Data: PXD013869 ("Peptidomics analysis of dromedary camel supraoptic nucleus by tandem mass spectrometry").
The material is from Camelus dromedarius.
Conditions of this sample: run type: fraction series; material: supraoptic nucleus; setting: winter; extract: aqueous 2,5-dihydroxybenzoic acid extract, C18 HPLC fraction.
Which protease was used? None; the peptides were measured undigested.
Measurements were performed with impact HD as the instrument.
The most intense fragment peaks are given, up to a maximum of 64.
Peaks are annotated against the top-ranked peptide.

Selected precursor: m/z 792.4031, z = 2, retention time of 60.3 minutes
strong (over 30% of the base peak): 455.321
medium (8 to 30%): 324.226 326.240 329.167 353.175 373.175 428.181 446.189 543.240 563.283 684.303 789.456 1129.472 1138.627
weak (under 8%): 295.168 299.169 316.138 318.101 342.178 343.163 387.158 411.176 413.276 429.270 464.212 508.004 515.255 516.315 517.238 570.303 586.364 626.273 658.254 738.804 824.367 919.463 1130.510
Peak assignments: y4 (455.321), internal PLI (324.226), b4-H2O (428.181), b11 (1129.472), b4 (446.189), y11 (1138.627), b5 (543.240), b8 (824.367), y5 (586.364)
Call: DDSKPPPSSSMPLIL - 0.90
Modifications: none
Molecular formula: C69H114N16O24S
Theoretical neutral mass: 1582.7913 Da
Explained intensity: 49%
Bonds covered: 5 of 14
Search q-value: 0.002
Protein match: Dystroglycan 1 (Cadr_000020343, A0A5N4CYC1)
Neutral mass: 1582.792 Da
Order taken from the database: D1-K4, P6-S8, P12-L15